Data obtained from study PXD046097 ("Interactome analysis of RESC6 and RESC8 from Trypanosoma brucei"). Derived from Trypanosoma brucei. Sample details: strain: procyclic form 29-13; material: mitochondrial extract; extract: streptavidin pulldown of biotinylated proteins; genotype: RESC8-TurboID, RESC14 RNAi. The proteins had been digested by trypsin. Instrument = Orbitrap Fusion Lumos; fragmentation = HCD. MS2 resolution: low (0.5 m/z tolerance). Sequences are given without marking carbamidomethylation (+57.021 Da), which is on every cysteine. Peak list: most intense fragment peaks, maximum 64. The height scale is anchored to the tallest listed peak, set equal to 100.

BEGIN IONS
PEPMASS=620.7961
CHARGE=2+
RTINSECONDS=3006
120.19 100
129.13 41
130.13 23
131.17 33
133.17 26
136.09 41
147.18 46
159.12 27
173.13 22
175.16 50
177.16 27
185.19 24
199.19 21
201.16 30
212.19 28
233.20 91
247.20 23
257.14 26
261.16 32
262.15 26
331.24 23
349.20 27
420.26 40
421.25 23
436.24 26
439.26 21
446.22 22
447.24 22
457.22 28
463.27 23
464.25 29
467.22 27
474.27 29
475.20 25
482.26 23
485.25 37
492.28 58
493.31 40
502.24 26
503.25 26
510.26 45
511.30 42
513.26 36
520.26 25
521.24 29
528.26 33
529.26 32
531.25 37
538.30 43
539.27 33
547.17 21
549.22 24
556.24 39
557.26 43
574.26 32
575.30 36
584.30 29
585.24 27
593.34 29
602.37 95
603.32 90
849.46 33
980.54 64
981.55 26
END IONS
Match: FLMDELSEEK 0.98
PTMs: none | Intensity explained: 19% | Bonds covered: 4 of 9 | Organism: Trypanosoma brucei | Precursor neutral mass: 1239.578 Da
Annotation:
m/z 129.13: y1-H2O
m/z 147.18: y1
m/z 233.20: a2
m/z 261.16: b2
m/z 474.27: y4-H2O
m/z 492.28: y4
m/z 849.46: y7
m/z 980.54: y8
m/z 981.55: y8 iso1